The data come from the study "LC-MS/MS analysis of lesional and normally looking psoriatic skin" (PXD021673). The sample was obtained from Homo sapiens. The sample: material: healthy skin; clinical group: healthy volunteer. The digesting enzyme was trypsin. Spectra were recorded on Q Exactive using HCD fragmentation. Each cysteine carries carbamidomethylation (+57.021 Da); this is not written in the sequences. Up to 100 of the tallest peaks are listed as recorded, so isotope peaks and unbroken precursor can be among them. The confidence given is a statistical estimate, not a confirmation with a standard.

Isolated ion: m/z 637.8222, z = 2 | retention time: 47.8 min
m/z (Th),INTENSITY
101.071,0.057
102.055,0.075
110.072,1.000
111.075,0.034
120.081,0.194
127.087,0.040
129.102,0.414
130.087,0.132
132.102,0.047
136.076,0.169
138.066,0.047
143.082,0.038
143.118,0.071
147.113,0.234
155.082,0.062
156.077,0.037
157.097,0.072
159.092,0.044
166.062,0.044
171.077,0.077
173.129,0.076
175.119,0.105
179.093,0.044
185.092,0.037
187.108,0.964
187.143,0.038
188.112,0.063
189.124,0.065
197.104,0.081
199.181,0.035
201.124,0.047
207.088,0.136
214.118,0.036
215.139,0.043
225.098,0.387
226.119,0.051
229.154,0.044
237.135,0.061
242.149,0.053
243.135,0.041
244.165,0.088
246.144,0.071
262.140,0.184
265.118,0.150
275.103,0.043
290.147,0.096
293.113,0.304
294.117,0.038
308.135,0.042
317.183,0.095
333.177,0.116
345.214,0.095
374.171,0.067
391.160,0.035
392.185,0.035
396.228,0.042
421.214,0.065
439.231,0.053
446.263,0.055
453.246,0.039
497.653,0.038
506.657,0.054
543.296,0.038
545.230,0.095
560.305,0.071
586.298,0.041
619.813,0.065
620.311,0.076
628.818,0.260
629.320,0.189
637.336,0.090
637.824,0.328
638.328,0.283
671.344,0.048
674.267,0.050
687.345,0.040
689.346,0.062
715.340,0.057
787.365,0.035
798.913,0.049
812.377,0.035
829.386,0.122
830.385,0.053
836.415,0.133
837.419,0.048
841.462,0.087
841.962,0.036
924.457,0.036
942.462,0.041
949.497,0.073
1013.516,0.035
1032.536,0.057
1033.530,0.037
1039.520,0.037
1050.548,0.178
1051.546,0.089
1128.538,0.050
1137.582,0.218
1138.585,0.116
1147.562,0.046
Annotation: y1+ +K = 147.113, y2+ +N[Deamidated] = 262.140, y3+ +A = 333.177, y4+ +L = 446.263, y5+ +N = 560.305, y6+ +E = 689.346, y7+ +F = 836.415, y8+ +I = 949.497, y9+ +T = 1050.548, y10+ +S = 1137.582, b2+ +HS = 225.098, b4+ +TI = 439.231, b5+ +F = 586.298, b6+ +E = 715.340, b7+ +N = 829.386, b8+ +L = 942.462, b10+ +AN[Deamidated] = 1128.538, y1-H2O+ = 129.102, y1-NH3+ = 130.087, y9-H2O+ = 1032.536, b2-H2O+ = 207.088, b3-H2O+ = 308.135, b8-H2O+ = 924.457, a2+ = 197.104, a6+ = 687.345, parent-H2O++ = 628.818, parent++ = 637.824, int. TI-CO = 187.143, int. TI = 215.139, int. FEN = 391.160, imm E = 102.055, imm H = 110.072, imm F = 120.081, imm H M+1 = 111.075, parent-H2O++ M+1 = 629.320, parent++ M+1 = 638.328, b7+ M+1 = 830.385, y7+ M+1 = 837.419, y9-H2O+ M+1 = 1033.530, y9+ M+1 = 1051.546, y10+ M+1 = 1138.585
Interpretation: HSTIFENLAN[Deamidated]K
Est. probability: 0.99
Modifications: deamidation on N10
Chemical formula: C56H87N15O19
Error: -0.3 ppm
Bonds covered: 10 of 10
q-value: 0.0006
Protein: Serotransferrin (TF, P02787)
Species: Homo sapiens
Precursor neutral mass: 1273.630 Da
Order taken from the database: none